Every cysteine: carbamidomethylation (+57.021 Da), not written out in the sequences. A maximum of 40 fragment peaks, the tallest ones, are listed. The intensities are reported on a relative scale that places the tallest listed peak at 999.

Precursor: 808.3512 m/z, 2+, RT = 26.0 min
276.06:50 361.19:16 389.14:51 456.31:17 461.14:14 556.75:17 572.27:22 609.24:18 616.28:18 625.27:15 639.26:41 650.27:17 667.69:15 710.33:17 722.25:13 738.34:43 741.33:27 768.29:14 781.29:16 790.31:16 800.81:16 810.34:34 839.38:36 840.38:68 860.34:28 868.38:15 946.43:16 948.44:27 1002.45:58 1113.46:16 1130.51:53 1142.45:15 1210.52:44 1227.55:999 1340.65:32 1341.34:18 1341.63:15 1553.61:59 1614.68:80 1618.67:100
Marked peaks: 639.26 -> y5, 738.34 -> y6, 839.38 -> y7, 1002.45 -> y8, 1130.51 -> y9, 1227.55 -> y10, 1340.65 -> y11, 276.06 -> b2, 389.14 -> b3, 556.75 -> y9-H2O^2+, 1210.52 -> y10-NH3
ID: DCIPQYTVGYEDR
ID confidence: confident, 99%
PTMs: only the fixed ones; Formula: C69H102N18O25S; Share of listed intensity explained: 65%; Neutral mass: 1614.688 Da

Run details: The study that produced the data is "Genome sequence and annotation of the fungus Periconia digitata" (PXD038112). Origin (species): Periconia digitata. Sample details: strain: Y3 (CNCM I-4278); material: mycelium. Proteins were digested with trypsin. Instrument: timsTOF Pro.